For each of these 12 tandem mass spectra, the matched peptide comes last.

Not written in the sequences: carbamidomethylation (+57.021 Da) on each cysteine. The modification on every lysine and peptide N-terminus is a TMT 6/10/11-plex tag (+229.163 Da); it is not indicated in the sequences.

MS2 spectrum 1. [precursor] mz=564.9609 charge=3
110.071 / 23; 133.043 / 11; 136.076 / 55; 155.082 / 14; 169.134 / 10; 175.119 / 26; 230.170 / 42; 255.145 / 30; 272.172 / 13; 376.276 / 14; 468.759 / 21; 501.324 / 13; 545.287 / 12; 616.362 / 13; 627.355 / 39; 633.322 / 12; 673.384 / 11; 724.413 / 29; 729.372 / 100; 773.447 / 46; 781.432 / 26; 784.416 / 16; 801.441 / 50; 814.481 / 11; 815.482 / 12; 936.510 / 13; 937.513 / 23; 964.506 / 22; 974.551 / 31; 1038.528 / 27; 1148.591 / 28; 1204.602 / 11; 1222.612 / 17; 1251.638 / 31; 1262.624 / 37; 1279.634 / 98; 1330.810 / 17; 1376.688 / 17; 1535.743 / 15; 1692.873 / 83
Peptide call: RTEGQYPSICPR, high
Labelled peaks:
110.071 / 23 <?>; 133.043 / 11 <C(cam) immonium>; 136.076 / 55 <Y immonium>; 155.082 / 14 <?>; 169.134 / 10 <?>; 175.119 / 26 <y(1)>; 230.170 / 42 <intact tag>; 255.145 / 30 <y(2)-NH3>; 272.172 / 13 <y(2)>; 376.276 / 14 <?>; 468.759 / 21 <?>; 501.324 / 13 <?>; 545.287 / 12 <y(4)>; 616.362 / 13 <b(3)>; 627.355 / 39 <?>; 633.322 / 12 <?>; 673.384 / 11 <b(4)>; 724.413 / 29 <?>; 729.372 / 100 <y(6)>; 773.447 / 46 <a(5)>; 781.432 / 26 <?>; 784.416 / 16 <b(5)-NH3>; 801.441 / 50 <b(5)>; 814.481 / 11 <?>; 815.482 / 12 <?>; 936.510 / 13 <a(6)>; 937.513 / 23 <?>; 964.506 / 22 <b(6)>; 974.551 / 31 <?>; 1038.528 / 27 <?>; 1148.591 / 28 <b(8)>; 1204.602 / 11 <?>; 1222.612 / 17 <?>; 1251.638 / 31 <?>; 1262.624 / 37 <?>; 1279.634 / 98 <?>; 1330.810 / 17 <?>; 1376.688 / 17 <?>; 1535.743 / 15 <?>; 1692.873 / 83 <parent>

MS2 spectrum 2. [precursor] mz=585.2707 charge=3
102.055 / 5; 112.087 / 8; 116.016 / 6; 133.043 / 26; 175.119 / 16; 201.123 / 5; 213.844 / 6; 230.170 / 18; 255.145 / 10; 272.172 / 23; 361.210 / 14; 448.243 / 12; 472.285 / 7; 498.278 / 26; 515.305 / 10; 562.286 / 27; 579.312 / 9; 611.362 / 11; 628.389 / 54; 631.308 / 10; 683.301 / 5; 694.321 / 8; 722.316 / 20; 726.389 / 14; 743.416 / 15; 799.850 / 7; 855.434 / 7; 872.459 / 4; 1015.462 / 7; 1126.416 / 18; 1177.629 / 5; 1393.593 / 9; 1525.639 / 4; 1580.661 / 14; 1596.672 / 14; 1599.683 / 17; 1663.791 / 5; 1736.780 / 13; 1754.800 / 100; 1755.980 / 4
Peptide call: MSNCCEDISRPR, high
Labelled peaks:
102.055 / 5 <E immonium>; 112.087 / 8 <R-NH3 immonium>; 116.016 / 6 <?>; 133.043 / 26 <C(cam) immonium>; 175.119 / 16 <y(1)>; 201.123 / 5 <internal-IS>; 213.844 / 6 <?>; 230.170 / 18 <intact tag>; 255.145 / 10 <y(2)-NH3>; 272.172 / 23 <y(2)>; 361.210 / 14 <b(1)>; 448.243 / 12 <b(2)>; 472.285 / 7 <?>; 498.278 / 26 <y(4)-NH3>; 515.305 / 10 <y(4)>; 562.286 / 27 <b(3)>; 579.312 / 9 <?>; 611.362 / 11 <y(5)-NH3>; 628.389 / 54 <y(5)>; 631.308 / 10 <?>; 683.301 / 5 <?>; 694.321 / 8 <a(4)>; 722.316 / 20 <b(4)>; 726.389 / 14 <y(6)-NH3>; 743.416 / 15 <y(6)>; 799.850 / 7 <?>; 855.434 / 7 <y(7)-NH3>; 872.459 / 4 <y(7)>; 1015.462 / 7 <y(8)-NH3>; 1126.416 / 18 <b(7)>; 1177.629 / 5 <?>; 1393.593 / 9 <y(11)>; 1525.639 / 4 <?>; 1580.661 / 14 <?>; 1596.672 / 14 <?>; 1599.683 / 17 <?>; 1663.791 / 5 <?>; 1736.780 / 13 <?>; 1754.800 / 100 <?>; 1755.980 / 4 <?>

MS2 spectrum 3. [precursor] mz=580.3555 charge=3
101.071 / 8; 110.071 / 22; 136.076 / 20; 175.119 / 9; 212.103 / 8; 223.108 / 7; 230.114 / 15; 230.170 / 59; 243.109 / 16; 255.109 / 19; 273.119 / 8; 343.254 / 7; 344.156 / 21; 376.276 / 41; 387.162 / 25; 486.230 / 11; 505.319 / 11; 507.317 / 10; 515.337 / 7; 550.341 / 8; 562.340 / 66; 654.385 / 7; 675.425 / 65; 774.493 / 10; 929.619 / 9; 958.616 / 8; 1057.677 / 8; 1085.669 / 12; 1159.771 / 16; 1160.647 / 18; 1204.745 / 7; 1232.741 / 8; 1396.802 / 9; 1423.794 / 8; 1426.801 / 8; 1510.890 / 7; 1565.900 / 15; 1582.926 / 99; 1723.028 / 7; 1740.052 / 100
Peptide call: IKQEQFMK, fairly high
Labelled peaks:
101.071 / 8 <Q immonium>; 110.071 / 22 <?>; 136.076 / 20 <?>; 175.119 / 9 <?>; 212.103 / 8 <?>; 223.108 / 7 <?>; 230.114 / 15 <?>; 230.170 / 59 <intact tag>; 243.109 / 16 <?>; 255.109 / 19 <?>; 273.119 / 8 <?>; 343.254 / 7 <b(1)>; 344.156 / 21 <?>; 376.276 / 41 <y(1)>; 387.162 / 25 <?>; 486.230 / 11 <?>; 505.319 / 11 <?>; 507.317 / 10 <y(2)>; 515.337 / 7 <?>; 550.341 / 8 <?>; 562.340 / 66 <?>; 654.385 / 7 <y(3)>; 675.425 / 65 <?>; 774.493 / 10 <?>; 929.619 / 9 <?>; 958.616 / 8 <?>; 1057.677 / 8 <a(5)>; 1085.669 / 12 <b(5)>; 1159.771 / 16 <?>; 1160.647 / 18 <?>; 1204.745 / 7 <a(6)>; 1232.741 / 8 <b(6)>; 1396.802 / 9 <y(7)>; 1423.794 / 8 <?>; 1426.801 / 8 <?>; 1510.890 / 7 <?>; 1565.900 / 15 <?>; 1582.926 / 99 <?>; 1723.028 / 7 <?>; 1740.052 / 100 <?>

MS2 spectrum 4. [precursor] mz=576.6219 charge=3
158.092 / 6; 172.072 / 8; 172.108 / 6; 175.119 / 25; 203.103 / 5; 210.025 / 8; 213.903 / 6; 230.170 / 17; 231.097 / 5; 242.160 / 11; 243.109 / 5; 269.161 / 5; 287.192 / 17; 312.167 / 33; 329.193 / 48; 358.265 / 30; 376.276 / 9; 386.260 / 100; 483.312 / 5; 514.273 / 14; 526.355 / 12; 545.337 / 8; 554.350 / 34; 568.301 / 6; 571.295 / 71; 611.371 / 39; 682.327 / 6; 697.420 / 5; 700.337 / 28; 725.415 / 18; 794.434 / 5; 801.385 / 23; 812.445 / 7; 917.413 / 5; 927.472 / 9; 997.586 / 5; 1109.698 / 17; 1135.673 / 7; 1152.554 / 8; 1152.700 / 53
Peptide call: GVPAGNSDTEGGQPGR, high
Labelled peaks:
158.092 / 6 <y(1)-NH3>; 172.072 / 8 <internal-GN>; 172.108 / 6 <?>; 175.119 / 25 <y(1)>; 203.103 / 5 <internal-TE-CO>; 210.025 / 8 <?>; 213.903 / 6 <?>; 230.170 / 17 <intact tag>; 231.097 / 5 <internal-TE>; 242.160 / 11 <?>; 243.109 / 5 <internal-AGN>; 269.161 / 5 <?>; 287.192 / 17 <b(1)>; 312.167 / 33 <y(3)-NH3>; 329.193 / 48 <y(3)>; 358.265 / 30 <a(2)>; 376.276 / 9 <?>; 386.260 / 100 <b(2)>; 483.312 / 5 <b(3)>; 514.273 / 14 <y(5)>; 526.355 / 12 <a(4)>; 545.337 / 8 <?>; 554.350 / 34 <b(4)>; 568.301 / 6 <?>; 571.295 / 71 <y(6)>; 611.371 / 39 <b(5)>; 682.327 / 6 <y(7)-H2O>; 697.420 / 5 <a(6)>; 700.337 / 28 <y(7)>; 725.415 / 18 <b(6)>; 794.434 / 5 <b(7)-H2O>; 801.385 / 23 <y(8)>; 812.445 / 7 <b(7)>; 917.413 / 5 <?>; 927.472 / 9 <b(8)>; 997.586 / 5 <?>; 1109.698 / 17 <?>; 1135.673 / 7 <?>; 1152.554 / 8 <?>; 1152.700 / 53 <?>

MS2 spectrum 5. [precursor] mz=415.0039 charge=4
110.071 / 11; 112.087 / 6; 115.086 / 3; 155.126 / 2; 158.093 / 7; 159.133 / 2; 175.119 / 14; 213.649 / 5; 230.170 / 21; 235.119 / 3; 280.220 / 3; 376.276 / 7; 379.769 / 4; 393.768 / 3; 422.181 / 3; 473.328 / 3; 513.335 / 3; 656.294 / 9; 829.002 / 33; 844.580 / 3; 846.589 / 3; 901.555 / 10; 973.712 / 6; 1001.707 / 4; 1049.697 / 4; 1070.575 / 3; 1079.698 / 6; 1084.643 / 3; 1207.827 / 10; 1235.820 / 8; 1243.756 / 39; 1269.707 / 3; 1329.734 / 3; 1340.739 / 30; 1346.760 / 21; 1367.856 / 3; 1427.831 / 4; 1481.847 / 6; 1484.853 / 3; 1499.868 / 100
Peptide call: KGKPHCSR, high
Labelled peaks:
110.071 / 11 <H immonium>; 112.087 / 6 <R-NH3 immonium>; 115.086 / 3 <?>; 155.126 / 2 <?>; 158.093 / 7 <y(1)-NH3>; 159.133 / 2 <?>; 175.119 / 14 <y(1)>; 213.649 / 5 <?>; 230.170 / 21 <intact tag>; 235.119 / 3 <?>; 280.220 / 3 <?>; 376.276 / 7 <?>; 379.769 / 4 <?>; 393.768 / 3 <?>; 422.181 / 3 <y(3)>; 473.328 / 3 <?>; 513.335 / 3 <?>; 656.294 / 9 <y(5)>; 829.002 / 33 <parent++>; 844.580 / 3 <?>; 846.589 / 3 <?>; 901.555 / 10 <?>; 973.712 / 6 <a(3)>; 1001.707 / 4 <b(3)>; 1049.697 / 4 <?>; 1070.575 / 3 <y(7)>; 1079.698 / 6 <?>; 1084.643 / 3 <?>; 1207.827 / 10 <a(5)>; 1235.820 / 8 <b(5)>; 1243.756 / 39 <?>; 1269.707 / 3 <?>; 1329.734 / 3 <?>; 1340.739 / 30 <?>; 1346.760 / 21 <?>; 1367.856 / 3 <?>; 1427.831 / 4 <?>; 1481.847 / 6 <?>; 1484.853 / 3 <?>; 1499.868 / 100 <?>

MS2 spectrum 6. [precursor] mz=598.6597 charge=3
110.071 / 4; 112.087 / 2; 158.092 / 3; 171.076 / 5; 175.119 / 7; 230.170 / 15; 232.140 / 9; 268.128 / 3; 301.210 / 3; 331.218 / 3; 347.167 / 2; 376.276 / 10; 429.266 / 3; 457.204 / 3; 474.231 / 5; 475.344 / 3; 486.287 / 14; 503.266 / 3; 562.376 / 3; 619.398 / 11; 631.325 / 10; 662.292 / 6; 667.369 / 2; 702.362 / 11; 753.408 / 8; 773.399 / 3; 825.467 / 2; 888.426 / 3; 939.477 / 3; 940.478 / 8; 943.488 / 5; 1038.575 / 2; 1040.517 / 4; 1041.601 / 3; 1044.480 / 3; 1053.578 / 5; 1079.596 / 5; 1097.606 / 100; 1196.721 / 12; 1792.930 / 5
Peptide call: TGDQAADSSLGSVK, high
Labelled peaks:
110.071 / 4 <?>; 112.087 / 2 <?>; 158.092 / 3 <?>; 171.076 / 5 <?>; 175.119 / 7 <?>; 230.170 / 15 <intact tag>; 232.140 / 9 <?>; 268.128 / 3 <?>; 301.210 / 3 <?>; 331.218 / 3 <b(1)>; 347.167 / 2 <?>; 376.276 / 10 <y(1)>; 429.266 / 3 <?>; 457.204 / 3 <?>; 474.231 / 5 <?>; 475.344 / 3 <y(2)>; 486.287 / 14 <?>; 503.266 / 3 <b(3)>; 562.376 / 3 <y(3)>; 619.398 / 11 <y(4)>; 631.325 / 10 <b(4)>; 662.292 / 6 <?>; 667.369 / 2 <?>; 702.362 / 11 <b(5)>; 753.408 / 8 <?>; 773.399 / 3 <b(6)>; 825.467 / 2 <?>; 888.426 / 3 <b(7)>; 939.477 / 3 <?>; 940.478 / 8 <?>; 943.488 / 5 <?>; 1038.575 / 2 <?>; 1040.517 / 4 <?>; 1041.601 / 3 <?>; 1044.480 / 3 <b(9)-H2O>; 1053.578 / 5 <?>; 1079.596 / 5 <?>; 1097.606 / 100 <?>; 1196.721 / 12 <?>; 1792.930 / 5 <?>

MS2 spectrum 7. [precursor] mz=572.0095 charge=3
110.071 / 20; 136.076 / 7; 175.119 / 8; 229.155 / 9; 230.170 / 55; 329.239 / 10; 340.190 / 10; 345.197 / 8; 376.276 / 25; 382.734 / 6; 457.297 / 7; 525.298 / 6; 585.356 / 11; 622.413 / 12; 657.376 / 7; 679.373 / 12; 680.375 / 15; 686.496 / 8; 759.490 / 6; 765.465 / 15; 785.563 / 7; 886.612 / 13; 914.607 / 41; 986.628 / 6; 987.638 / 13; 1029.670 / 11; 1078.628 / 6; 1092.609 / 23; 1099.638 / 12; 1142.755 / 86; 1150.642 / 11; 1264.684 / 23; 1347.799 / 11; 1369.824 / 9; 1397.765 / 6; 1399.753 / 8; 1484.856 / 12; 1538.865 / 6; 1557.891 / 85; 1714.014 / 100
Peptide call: DFQKDFVK, fairly high
Labelled peaks:
110.071 / 20 <?>; 136.076 / 7 <?>; 175.119 / 8 <?>; 229.155 / 9 <?>; 230.170 / 55 <intact tag>; 329.239 / 10 <?>; 340.190 / 10 <?>; 345.197 / 8 <b(1)>; 376.276 / 25 <y(1)>; 382.734 / 6 <?>; 457.297 / 7 <?>; 525.298 / 6 <?>; 585.356 / 11 <?>; 622.413 / 12 <y(3)>; 657.376 / 7 <?>; 679.373 / 12 <?>; 680.375 / 15 <?>; 686.496 / 8 <?>; 759.490 / 6 <?>; 765.465 / 15 <?>; 785.563 / 7 <?>; 886.612 / 13 <?>; 914.607 / 41 <?>; 986.628 / 6 <?>; 987.638 / 13 <?>; 1029.670 / 11 <?>; 1078.628 / 6 <?>; 1092.609 / 23 <b(5)>; 1099.638 / 12 <?>; 1142.755 / 86 <?>; 1150.642 / 11 <?>; 1264.684 / 23 <?>; 1347.799 / 11 <?>; 1369.824 / 9 <y(7)>; 1397.765 / 6 <?>; 1399.753 / 8 <?>; 1484.856 / 12 <?>; 1538.865 / 6 <?>; 1557.891 / 85 <?>; 1714.014 / 100 <parent>

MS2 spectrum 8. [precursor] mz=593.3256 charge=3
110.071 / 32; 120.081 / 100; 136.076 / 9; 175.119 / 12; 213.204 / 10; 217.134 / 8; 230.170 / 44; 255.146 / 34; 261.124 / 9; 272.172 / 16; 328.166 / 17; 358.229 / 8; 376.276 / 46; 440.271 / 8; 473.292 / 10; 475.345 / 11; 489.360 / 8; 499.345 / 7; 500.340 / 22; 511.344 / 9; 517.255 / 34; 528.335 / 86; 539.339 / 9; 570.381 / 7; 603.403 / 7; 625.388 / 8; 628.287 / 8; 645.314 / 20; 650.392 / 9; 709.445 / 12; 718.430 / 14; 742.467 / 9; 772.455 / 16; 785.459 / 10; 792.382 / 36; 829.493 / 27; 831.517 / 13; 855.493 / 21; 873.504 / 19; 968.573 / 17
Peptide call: QGLPFTIFQGGMPR, high
Labelled peaks:
110.071 / 32 <?>; 120.081 / 100 <F immonium>; 136.076 / 9 <?>; 175.119 / 12 <y(1)>; 213.204 / 10 <?>; 217.134 / 8 <?>; 230.170 / 44 <intact tag>; 255.146 / 34 <y(2)-NH3>; 261.124 / 9 <?>; 272.172 / 16 <y(2)>; 328.166 / 17 <?>; 358.229 / 8 <b(1)>; 376.276 / 46 <?>; 440.271 / 8 <?>; 473.292 / 10 <?>; 475.345 / 11 <?>; 489.360 / 8 <?>; 499.345 / 7 <?>; 500.340 / 22 <a(3)>; 511.344 / 9 <?>; 517.255 / 34 <y(5)>; 528.335 / 86 <b(3)>; 539.339 / 9 <?>; 570.381 / 7 <?>; 603.403 / 7 <?>; 625.388 / 8 <b(4)>; 628.287 / 8 <y(6)-NH3>; 645.314 / 20 <y(6)>; 650.392 / 9 <?>; 709.445 / 12 <?>; 718.430 / 14 <?>; 742.467 / 9 <?>; 772.455 / 16 <b(5)>; 785.459 / 10 <?>; 792.382 / 36 <y(7)>; 829.493 / 27 <?>; 831.517 / 13 <?>; 855.493 / 21 <b(6)-H2O>; 873.504 / 19 <b(6)>; 968.573 / 17 <b(7)-H2O>

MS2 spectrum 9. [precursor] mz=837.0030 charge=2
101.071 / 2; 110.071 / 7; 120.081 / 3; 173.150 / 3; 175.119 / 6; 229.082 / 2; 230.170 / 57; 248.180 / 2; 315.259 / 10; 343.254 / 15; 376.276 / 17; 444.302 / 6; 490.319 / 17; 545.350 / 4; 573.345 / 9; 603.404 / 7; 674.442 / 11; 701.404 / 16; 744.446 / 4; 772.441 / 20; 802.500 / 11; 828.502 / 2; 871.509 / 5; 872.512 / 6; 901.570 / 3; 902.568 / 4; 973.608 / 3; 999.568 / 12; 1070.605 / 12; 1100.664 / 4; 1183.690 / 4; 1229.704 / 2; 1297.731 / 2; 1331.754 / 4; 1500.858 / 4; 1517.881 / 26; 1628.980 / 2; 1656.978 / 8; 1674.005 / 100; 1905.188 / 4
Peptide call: LTEQAVQAINK, high
Labelled peaks:
101.071 / 2 <Q immonium>; 110.071 / 7 <?>; 120.081 / 3 <?>; 173.150 / 3 <?>; 175.119 / 6 <?>; 229.082 / 2 <?>; 230.170 / 57 <intact tag>; 248.180 / 2 <?>; 315.259 / 10 <a(1)>; 343.254 / 15 <b(1)>; 376.276 / 17 <y(1)>; 444.302 / 6 <b(2)>; 490.319 / 17 <y(2)>; 545.350 / 4 <a(3)>; 573.345 / 9 <b(3)>; 603.404 / 7 <y(3)>; 674.442 / 11 <y(4)>; 701.404 / 16 <b(4)>; 744.446 / 4 <a(5)>; 772.441 / 20 <b(5)>; 802.500 / 11 <y(5)>; 828.502 / 2 <?>; 871.509 / 5 <b(6)>; 872.512 / 6 <?>; 901.570 / 3 <y(6)>; 902.568 / 4 <?>; 973.608 / 3 <?>; 999.568 / 12 <b(7)>; 1070.605 / 12 <b(8)>; 1100.664 / 4 <y(8)>; 1183.690 / 4 <b(9)>; 1229.704 / 2 <y(9)>; 1297.731 / 2 <b(10)>; 1331.754 / 4 <?>; 1500.858 / 4 <?>; 1517.881 / 26 <?>; 1628.980 / 2 <?>; 1656.978 / 8 <?>; 1674.005 / 100 <?>; 1905.188 / 4 <?>

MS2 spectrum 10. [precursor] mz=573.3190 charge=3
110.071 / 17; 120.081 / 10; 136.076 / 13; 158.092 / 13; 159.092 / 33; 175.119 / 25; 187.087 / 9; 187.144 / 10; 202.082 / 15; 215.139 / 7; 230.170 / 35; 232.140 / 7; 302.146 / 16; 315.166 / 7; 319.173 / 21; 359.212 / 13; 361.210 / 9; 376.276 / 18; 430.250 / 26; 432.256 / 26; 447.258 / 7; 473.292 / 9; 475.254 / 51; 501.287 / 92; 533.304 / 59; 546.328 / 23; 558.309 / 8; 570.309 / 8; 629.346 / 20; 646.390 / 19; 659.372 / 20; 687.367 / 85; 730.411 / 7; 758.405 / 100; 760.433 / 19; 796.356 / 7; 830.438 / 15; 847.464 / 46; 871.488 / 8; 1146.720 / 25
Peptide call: EAAWAISNLTISGR, high
Labelled peaks:
110.071 / 17 <?>; 120.081 / 10 <?>; 136.076 / 13 <?>; 158.092 / 13 <y(1)-NH3>; 159.092 / 33 <W immonium>; 175.119 / 25 <y(1)>; 187.087 / 9 <?>; 187.144 / 10 <internal-LT-CO>; 202.082 / 15 <internal-SN>; 215.139 / 7 <internal-LT>; 230.170 / 35 <intact tag>; 232.140 / 7 <y(2)>; 302.146 / 16 <y(3)-NH3>; 315.166 / 7 <internal-ISN>; 319.173 / 21 <y(3)>; 359.212 / 13 <b(1)>; 361.210 / 9 <?>; 376.276 / 18 <?>; 430.250 / 26 <b(2)>; 432.256 / 26 <y(4)>; 447.258 / 7 <?>; 473.292 / 9 <a(3)>; 475.254 / 51 <?>; 501.287 / 92 <b(3)>; 533.304 / 59 <y(5)>; 546.328 / 23 <?>; 558.309 / 8 <?>; 570.309 / 8 <?>; 629.346 / 20 <?>; 646.390 / 19 <y(6)>; 659.372 / 20 <a(4)>; 687.367 / 85 <b(4)>; 730.411 / 7 <a(5)>; 758.405 / 100 <b(5)>; 760.433 / 19 <y(7)>; 796.356 / 7 <?>; 830.438 / 15 <y(8)-NH3>; 847.464 / 46 <y(8)>; 871.488 / 8 <b(6)>; 1146.720 / 25 <?>

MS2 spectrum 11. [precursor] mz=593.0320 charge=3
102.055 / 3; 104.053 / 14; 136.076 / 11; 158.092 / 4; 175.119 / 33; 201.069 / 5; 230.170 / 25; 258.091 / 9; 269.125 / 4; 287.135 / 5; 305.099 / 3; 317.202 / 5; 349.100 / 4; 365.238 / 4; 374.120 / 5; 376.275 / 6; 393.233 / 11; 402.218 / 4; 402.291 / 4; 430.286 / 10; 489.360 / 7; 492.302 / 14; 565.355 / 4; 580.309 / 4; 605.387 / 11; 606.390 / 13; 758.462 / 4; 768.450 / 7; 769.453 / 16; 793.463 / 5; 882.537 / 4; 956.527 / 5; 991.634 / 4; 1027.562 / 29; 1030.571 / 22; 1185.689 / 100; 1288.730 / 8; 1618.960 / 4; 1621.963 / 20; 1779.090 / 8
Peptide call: GDKLFGPDLK, fairly high
Labelled peaks:
102.055 / 3 <?>; 104.053 / 14 <?>; 136.076 / 11 <?>; 158.092 / 4 <?>; 175.119 / 33 <?>; 201.069 / 5 <?>; 230.170 / 25 <intact tag>; 258.091 / 9 <?>; 269.125 / 4 <?>; 287.135 / 5 <?>; 305.099 / 3 <?>; 317.202 / 5 <?>; 349.100 / 4 <?>; 365.238 / 4 <?>; 374.120 / 5 <?>; 376.275 / 6 <y(1)>; 393.233 / 11 <?>; 402.218 / 4 <b(2)>; 402.291 / 4 <?>; 430.286 / 10 <?>; 489.360 / 7 <y(2)>; 492.302 / 14 <?>; 565.355 / 4 <?>; 580.309 / 4 <?>; 605.387 / 11 <?>; 606.390 / 13 <?>; 758.462 / 4 <y(5)>; 768.450 / 7 <?>; 769.453 / 16 <?>; 793.463 / 5 <?>; 882.537 / 4 <?>; 956.527 / 5 <?>; 991.634 / 4 <?>; 1027.562 / 29 <?>; 1030.571 / 22 <?>; 1185.689 / 100 <?>; 1288.730 / 8 <b(8)>; 1618.960 / 4 <?>; 1621.963 / 20 <?>; 1779.090 / 8 <?>

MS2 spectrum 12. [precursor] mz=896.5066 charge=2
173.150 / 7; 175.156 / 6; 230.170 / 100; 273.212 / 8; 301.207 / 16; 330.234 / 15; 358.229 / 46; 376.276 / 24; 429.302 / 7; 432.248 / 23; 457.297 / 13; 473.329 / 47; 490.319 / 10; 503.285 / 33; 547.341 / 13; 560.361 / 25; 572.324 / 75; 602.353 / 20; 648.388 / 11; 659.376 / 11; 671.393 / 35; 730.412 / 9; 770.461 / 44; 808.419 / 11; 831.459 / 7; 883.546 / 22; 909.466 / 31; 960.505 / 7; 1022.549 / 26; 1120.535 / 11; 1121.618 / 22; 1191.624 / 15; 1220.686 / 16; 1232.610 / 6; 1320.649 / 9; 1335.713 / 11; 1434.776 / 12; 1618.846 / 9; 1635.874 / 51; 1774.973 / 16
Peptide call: QVDVVITCTGNK, high
Labelled peaks:
173.150 / 7 <?>; 175.156 / 6 <?>; 230.170 / 100 <intact tag>; 273.212 / 8 <?>; 301.207 / 16 <?>; 330.234 / 15 <a(1)>; 358.229 / 46 <b(1)>; 376.276 / 24 <y(1)>; 429.302 / 7 <a(2)>; 432.248 / 23 <?>; 457.297 / 13 <b(2)>; 473.329 / 47 <?>; 490.319 / 10 <y(2)>; 503.285 / 33 <?>; 547.341 / 13 <y(3)>; 560.361 / 25 <?>; 572.324 / 75 <b(3)>; 602.353 / 20 <?>; 648.388 / 11 <y(4)>; 659.376 / 11 <?>; 671.393 / 35 <b(4)>; 730.412 / 9 <?>; 770.461 / 44 <b(5)>; 808.419 / 11 <y(5)>; 831.459 / 7 <?>; 883.546 / 22 <b(6)>; 909.466 / 31 <y(6)>; 960.505 / 7 <?>; 1022.549 / 26 <y(7)>; 1120.535 / 11 <?>; 1121.618 / 22 <y(8)>; 1191.624 / 15 <?>; 1220.686 / 16 <y(9)>; 1232.610 / 6 <?>; 1320.649 / 9 <?>; 1335.713 / 11 <y(10)>; 1434.776 / 12 <y(11)>; 1618.846 / 9 <?>; 1635.874 / 51 <?>; 1774.973 / 16 <?>

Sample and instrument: The sample was prepared from Homo sapiens. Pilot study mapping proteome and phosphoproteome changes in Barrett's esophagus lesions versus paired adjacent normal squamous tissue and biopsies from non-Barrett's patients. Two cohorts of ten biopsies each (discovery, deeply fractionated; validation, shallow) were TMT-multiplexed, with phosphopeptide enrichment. For digestion, trypsin was used. What were the spectra measured on? Q Exactive HF-X. Charge deconvolution was applied to those fragments whose charge was readable.